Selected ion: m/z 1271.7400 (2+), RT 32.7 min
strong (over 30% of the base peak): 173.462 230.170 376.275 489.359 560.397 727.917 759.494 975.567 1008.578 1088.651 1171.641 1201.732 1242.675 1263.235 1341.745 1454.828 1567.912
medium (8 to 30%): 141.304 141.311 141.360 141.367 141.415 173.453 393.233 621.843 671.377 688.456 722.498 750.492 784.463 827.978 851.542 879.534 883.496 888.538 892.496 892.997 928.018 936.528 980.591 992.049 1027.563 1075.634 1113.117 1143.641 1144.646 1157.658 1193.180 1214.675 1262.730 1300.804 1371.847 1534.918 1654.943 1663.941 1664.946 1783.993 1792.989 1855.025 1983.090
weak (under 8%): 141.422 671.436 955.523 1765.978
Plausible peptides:
#1 [TMT6plex]-YK[TMT6plex]EEYAVLISEAQAIK[TMT6plex], 99%
Modified residues: a TMT 6/10/11-plex tag on the N-terminus, a TMT 6/10/11-plex tag on K2 and a TMT 6/10/11-plex tag on K16
Theoretical neutral mass: 2541.4663 Da
Error: -0.3 ppm
Backbone bonds with an ion: 15 of 15
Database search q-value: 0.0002
Source protein: Cytoplasmic dynein 1 heavy chain 1 (DYNC1H1, Q14204)
Order not fixed by the main ion series: none
Ions assigned: 376.28 -> y1; 489.36 -> y2; 560.40 -> y3; 688.46 -> y4; 759.49 -> y5; 888.54 -> y6; 975.57 -> y7; 1088.65 -> y8; 1201.73 -> y9; 1300.80 -> y10; 1371.85 -> y11; 1534.92 -> y12; 1663.94 -> y13; 1792.99 -> y14; 1075.63 -> y15^2+; 393.23 -> b1; 750.49 -> b2; 879.53 -> b3; 1008.58 -> b4; 1171.64 -> b5; 1242.68 -> b6; 1341.75 -> b7; 1454.83 -> b8; 727.92 -> b8^2+; 1567.91 -> b9; 784.46 -> b9^2+; 1654.94 -> b10; 827.98 -> b10^2+; 1783.99 -> b11; 892.50 -> b11^2+; 1855.03 -> b12; 928.02 -> b12^2+; 1983.09 -> b13; 992.05 -> b13^2+; 1027.56 -> b14^2+; 1765.98 -> b11-18; 883.50 -> b11-18^2+; 722.50 -> a2; 851.54 -> a3; 1143.64 -> a5; 1214.68 -> a6; 1262.73 -> parent-18^2+; 1263.24 -> parent-17^2+; 230.17 -> intact tag; 893.00 -> b11^2+ 13C; 1144.65 -> a5 13C; 1664.95 -> y13 13C

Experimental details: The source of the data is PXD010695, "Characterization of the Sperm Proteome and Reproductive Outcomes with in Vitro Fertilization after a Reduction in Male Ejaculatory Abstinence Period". Origin (species): Homo sapiens. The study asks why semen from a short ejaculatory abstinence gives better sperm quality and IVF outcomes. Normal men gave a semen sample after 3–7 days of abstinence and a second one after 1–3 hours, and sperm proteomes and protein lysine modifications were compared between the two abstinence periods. Recorded for this sample: material: sperm from semen; clinical group: normal. The peptides result from digestion with trypsin. The instrument in this experiment was Orbitrap Fusion; ions were fragmented by HCD.